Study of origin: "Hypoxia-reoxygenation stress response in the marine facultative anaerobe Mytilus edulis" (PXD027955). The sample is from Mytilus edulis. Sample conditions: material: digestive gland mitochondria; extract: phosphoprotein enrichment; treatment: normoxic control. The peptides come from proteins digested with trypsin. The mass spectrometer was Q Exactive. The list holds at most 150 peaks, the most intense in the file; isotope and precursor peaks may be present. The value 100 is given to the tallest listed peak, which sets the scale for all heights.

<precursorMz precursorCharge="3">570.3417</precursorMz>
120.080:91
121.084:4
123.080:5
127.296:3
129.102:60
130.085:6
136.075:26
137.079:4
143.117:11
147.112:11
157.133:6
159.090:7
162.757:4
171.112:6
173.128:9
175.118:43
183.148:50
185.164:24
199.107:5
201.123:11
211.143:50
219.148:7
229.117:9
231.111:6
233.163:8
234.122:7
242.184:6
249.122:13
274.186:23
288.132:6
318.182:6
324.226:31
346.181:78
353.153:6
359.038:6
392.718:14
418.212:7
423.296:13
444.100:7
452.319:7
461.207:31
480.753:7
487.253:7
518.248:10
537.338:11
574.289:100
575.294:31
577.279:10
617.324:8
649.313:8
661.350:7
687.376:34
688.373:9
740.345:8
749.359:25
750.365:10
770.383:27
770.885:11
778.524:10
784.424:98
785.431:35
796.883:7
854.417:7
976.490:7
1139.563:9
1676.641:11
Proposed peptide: IKPLLVNFPILDGNR - 99%
Chemical formula: C80H133N21O20 | Theoretical neutral mass: 1708.0036 Da | Precursor mass error: -0.2 ppm | Explained intensity: 63% | Bond coverage: 9 of 14 | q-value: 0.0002 | From protein: FusA (MEDL_41049, A0A8S3T2H5) | Residues: 129-143 | Organism: Mytilus edulis | Stretches of unproven order: I1-K2, P3-L4, L5-N7, G13-N14
Assignments: 574.289 y(5), 784.424 y(7), 120.080 imm F, 346.181 y(3), 183.148 int PL-CO, 211.143 int PL, 175.118 y(1), 785.431 y(7) iso1, 687.376 y(6), 461.207 y(4), 575.294 y(5) iso1, 324.226 b(6)-NH3^2+, 392.718 y(7)^2+, 423.296 int PLLV, 537.338 int PLLVN, 201.123 int LD-CO, 778.524 b(7), 688.373 y(6) iso1, 229.117 int LD, 452.319 b(4), 242.184 b(2), 231.111 y(4)^2+, 121.084 imm F iso1